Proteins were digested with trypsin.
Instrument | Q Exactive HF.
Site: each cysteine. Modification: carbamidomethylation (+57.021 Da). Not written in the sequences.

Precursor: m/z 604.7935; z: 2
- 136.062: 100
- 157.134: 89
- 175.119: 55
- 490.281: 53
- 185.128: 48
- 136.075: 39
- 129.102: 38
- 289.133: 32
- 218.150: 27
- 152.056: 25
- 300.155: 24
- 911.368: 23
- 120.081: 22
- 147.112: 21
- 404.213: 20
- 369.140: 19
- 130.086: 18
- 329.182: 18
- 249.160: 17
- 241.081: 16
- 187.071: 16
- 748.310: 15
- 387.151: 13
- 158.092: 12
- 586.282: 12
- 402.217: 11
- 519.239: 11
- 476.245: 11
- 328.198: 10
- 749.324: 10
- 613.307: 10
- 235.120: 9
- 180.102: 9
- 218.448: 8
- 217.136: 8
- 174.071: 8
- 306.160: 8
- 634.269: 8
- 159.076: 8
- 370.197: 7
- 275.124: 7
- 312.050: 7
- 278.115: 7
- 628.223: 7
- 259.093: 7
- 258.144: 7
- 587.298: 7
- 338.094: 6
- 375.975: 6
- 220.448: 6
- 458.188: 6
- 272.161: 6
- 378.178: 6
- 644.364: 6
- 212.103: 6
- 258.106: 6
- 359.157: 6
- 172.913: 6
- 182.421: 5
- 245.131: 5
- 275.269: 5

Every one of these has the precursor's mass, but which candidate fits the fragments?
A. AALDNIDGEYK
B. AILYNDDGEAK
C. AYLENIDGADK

Best fit: B
Counting the matched b and y ions gives 1 for A, 8 for B and 1 for C.

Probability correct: 99%
Fragment assignments: {"129.102": "y1-H2O", "130.086": "y1-NH3", "136.075": "imm(Y)", "147.112": "y1", "157.134": "a2", "185.128": "b2", "218.150": "y2", "258.106": "internal GEA", "329.182": "y3-H2O", "404.213": "y4", "519.239": "y5", "634.269": "y6", "748.310": "y7", "911.368": "y8"}